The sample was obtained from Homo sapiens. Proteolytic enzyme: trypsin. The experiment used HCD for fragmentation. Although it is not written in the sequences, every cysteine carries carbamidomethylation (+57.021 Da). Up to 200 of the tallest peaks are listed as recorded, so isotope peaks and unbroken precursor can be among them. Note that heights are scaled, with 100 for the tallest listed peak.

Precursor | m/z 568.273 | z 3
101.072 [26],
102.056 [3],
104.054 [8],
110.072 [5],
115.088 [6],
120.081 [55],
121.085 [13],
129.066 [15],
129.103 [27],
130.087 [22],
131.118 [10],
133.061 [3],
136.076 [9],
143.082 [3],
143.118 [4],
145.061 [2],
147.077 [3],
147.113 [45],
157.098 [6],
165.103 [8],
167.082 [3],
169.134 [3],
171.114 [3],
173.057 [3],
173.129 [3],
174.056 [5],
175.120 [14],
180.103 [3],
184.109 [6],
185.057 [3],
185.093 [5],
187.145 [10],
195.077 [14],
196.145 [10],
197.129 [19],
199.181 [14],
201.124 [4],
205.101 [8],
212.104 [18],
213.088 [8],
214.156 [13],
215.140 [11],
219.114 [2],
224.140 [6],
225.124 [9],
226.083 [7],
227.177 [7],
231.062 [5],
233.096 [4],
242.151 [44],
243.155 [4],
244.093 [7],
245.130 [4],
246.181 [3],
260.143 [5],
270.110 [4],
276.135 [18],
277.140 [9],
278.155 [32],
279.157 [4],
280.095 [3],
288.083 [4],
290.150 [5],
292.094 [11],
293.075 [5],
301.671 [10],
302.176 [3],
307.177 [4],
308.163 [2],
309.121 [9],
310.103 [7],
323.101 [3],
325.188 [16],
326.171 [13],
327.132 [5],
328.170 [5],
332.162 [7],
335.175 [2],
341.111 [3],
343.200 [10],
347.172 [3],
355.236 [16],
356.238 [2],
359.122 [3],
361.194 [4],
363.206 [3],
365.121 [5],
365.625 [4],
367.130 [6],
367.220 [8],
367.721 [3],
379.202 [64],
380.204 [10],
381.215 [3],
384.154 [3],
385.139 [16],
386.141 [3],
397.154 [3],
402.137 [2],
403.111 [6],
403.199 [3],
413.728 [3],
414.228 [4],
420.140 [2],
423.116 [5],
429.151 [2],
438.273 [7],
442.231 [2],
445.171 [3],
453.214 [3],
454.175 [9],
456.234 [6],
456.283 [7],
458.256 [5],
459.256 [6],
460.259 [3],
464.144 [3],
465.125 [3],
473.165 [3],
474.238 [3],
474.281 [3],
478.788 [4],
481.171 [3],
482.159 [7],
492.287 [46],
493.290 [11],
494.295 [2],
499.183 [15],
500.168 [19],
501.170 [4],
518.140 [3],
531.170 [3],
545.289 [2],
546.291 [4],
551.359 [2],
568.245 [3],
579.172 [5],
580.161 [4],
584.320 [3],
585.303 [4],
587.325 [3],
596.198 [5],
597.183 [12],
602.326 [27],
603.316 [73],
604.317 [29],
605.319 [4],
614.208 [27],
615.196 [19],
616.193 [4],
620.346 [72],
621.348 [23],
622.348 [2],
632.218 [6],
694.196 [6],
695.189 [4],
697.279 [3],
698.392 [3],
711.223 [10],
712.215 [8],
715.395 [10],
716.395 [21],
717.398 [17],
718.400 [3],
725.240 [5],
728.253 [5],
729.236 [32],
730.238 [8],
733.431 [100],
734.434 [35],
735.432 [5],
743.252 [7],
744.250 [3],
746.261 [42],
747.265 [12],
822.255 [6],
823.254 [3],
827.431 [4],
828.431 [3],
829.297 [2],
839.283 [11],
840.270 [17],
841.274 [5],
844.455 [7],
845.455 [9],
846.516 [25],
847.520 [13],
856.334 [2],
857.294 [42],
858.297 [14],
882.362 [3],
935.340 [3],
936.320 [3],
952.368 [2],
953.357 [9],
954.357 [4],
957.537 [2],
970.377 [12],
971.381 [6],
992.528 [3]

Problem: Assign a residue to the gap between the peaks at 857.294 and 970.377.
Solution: Subtraction gives 113.083, which matches the residue mass of leucine or isoleucine (L/I) (113.084).

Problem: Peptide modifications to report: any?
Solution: No modification to report.

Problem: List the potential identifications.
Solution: {"NPDGDDDQLIQITMK": "high", "PNDGDDDQLIQITMK": "very low"}
These differ by one swap of neighbours.

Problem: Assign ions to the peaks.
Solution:
101.07,imm(Q)
104.05,imm(M)
129.10,y1-H2O
130.09,y1-NH3
145.06,internal DG-CO
147.11,y1
173.06,internal DG
184.11,a2
185.09,internal PD-CO
187.15,internal IT-CO
195.08,b2-NH3
197.13,internal IT-H2O
199.18,internal LI-CO
205.10,internal TM-CO
212.10,b2
213.09,internal PD
214.16,internal QL-CO
215.14,internal IT
227.18,internal LI
231.06,internal DD
233.10,internal TM
242.15,internal QL
243.16,internal QL M+1
244.09,internal DQ
260.14,y2-H2O
270.11,internal PDG
278.16,y2
279.16,y2 M+1
288.08,internal DGD
301.67,y5-H2O++
302.18,y5-H2O++ M+1
309.12,b3-H2O
310.10,b3-NH3
325.19,internal QIT-H2O
327.13,b3
343.20,internal QIT
355.24,internal QLI
356.24,internal QLI M+1
359.12,internal DDQ
361.19,y3-H2O
367.13,b4-NH3
367.22,y6++
367.72,y6++ M+1
379.20,y3
380.20,y3 M+1
384.15,b4
385.14,internal PDGD
386.14,internal PDGD M+1
403.11,internal DGDD
456.28,internal IQIT
474.24,internal QITM
474.28,y4-H2O
478.79,y8-H2O++
481.17,b5-H2O
492.29,y4
493.29,y4 M+1
494.30,y4 M+2
499.18,b5
500.17,internal PDGDD
501.17,internal PDGDD M+1
596.20,b6-H2O
597.18,b6-NH3
603.32,y5-NH3
604.32,y5-NH3 M+1
605.32,y5-NH3 M+2
614.21,b6
615.20,internal PDGDDD
620.35,y5
621.35,y5 M+1
622.35,y5 M+2
711.22,b7-H2O
712.22,b7-NH3
729.24,b7
730.24,b7 M+1
733.43,y6
734.43,y6 M+1
735.43,y6 M+2
829.30,a8
839.28,b8-H2O
840.27,b8-NH3
841.27,b8-NH3 M+1
846.52,y7
847.52,y7 M+1
857.29,b8
858.30,b8 M+1
952.37,b9-H2O
953.36,b9-NH3
954.36,b9-NH3 M+1
970.38,b9
971.38,b9 M+1

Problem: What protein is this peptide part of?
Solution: Microsomal triglyceride transfer protein large subunit (MTTP, P55157), residues 71 to 85.

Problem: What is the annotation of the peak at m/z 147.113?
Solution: You are looking at y1 at m/z 147.113, which corresponds to the last residue (K), charge 1+.

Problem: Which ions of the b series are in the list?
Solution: b2, b3, b4, b5, b6, b7, b8 and b9.